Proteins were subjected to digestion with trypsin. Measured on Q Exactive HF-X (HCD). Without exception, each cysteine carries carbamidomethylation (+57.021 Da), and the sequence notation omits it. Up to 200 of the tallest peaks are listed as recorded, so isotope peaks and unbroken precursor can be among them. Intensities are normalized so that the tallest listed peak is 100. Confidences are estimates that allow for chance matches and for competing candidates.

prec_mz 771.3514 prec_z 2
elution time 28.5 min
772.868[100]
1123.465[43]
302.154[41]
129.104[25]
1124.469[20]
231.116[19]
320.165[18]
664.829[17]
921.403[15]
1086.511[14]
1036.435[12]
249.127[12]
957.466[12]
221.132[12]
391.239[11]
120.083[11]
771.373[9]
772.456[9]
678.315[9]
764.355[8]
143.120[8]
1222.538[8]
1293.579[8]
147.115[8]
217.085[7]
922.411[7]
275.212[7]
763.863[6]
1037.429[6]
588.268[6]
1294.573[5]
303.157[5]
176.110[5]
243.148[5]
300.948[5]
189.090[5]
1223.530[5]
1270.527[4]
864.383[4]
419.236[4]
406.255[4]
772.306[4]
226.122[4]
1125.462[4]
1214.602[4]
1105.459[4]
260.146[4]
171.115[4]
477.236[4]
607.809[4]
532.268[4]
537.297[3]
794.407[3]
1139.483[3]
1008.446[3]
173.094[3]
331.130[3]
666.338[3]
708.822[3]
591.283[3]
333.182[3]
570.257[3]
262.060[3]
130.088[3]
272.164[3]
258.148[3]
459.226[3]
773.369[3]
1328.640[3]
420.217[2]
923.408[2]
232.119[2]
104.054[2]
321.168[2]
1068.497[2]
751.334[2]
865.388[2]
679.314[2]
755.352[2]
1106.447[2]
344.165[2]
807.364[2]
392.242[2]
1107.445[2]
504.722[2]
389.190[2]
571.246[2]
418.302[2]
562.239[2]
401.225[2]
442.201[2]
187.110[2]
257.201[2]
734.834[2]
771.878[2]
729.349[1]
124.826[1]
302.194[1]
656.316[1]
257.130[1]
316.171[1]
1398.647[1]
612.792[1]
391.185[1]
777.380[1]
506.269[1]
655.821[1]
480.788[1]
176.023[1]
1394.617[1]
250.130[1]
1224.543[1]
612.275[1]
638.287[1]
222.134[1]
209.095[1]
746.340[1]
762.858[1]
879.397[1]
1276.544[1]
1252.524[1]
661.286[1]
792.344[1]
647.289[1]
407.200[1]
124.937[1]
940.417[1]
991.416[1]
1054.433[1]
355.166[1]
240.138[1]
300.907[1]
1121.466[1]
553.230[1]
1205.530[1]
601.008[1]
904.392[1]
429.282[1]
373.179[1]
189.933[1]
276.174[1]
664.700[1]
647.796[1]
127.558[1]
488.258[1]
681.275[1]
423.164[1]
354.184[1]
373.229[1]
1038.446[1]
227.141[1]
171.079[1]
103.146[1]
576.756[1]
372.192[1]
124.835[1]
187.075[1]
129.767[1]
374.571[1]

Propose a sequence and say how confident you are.
FTAVSDGGESNGSGEK
Est. probability: 99%

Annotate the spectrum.
y1 (147.115) | y3 (333.182) | y4 (420.217) | y5 (477.236) | y6 (591.283) | y8 (807.364) | y10 (921.403) | y11 (1036.435) | y12 (1123.465) | y12 2+ (562.239) | y13 (1222.538) | y14 (1293.579) | y14 2+ (647.289) | y15 (1394.617) | b2 (249.127) | b3 (320.165) | b4 (419.236) | b5 (506.269) | b7 (678.315) | b9 (864.383) | y1-H2O (129.104) | y1-NH3 (130.088) | y2-H2O (258.148) | y5-H2O (459.226) | y7-NH3 (661.286) | y10-NH3 (904.392) | y12-NH3 (1106.447) | y12-H2O 2+ (553.230) | y14-NH3 (1276.544) | y14-H2O 2+ (638.287) | b2-H2O (231.116) | b3-H2O (302.154) | b4-H2O (401.225) | b5-H2O (488.258) | b12-NH3 (1105.459) | a2 (221.132) | a4 (391.239) | int AV-CO (143.120) | int AV (171.115) | int TA (173.094) | int GE (187.075) | int VS (187.110) | int ES-CO (189.090) | int ES (217.085) | int TAV (272.164) | int ESN (331.130) | int AVSD (373.179) | Imm-F (120.083) | a2 13C (222.134) | b2-H2O 13C (232.119) | b2 13C (250.130) | b3-H2O 13C (303.157) | b3 13C (321.168) | a4 13C (392.242) | y14 2+ 13C (647.796) | b7 13C (679.314) | b9 13C (865.388) | y10 13C (922.411) | y10 13C2 (923.408) | y11 13C (1037.429) | y12-NH3 13C (1107.445) | y12 13C (1124.469) | y14 13C (1294.573)

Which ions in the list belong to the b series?
b2, b3, b4, b5, b7 and b9.

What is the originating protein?
GRP family sugar transporter (RAK27_01095, A0AAW9JP48, Carnobacterium maltaromaticum), residues 132 to 147.

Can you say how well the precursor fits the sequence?
Taking 771.3393 as the calculated m/z, the error equals +15.6 ppm.

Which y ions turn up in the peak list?
y1, y3, y4, y5, y6, y8, y10, y11, y12, y13, y14 and y15.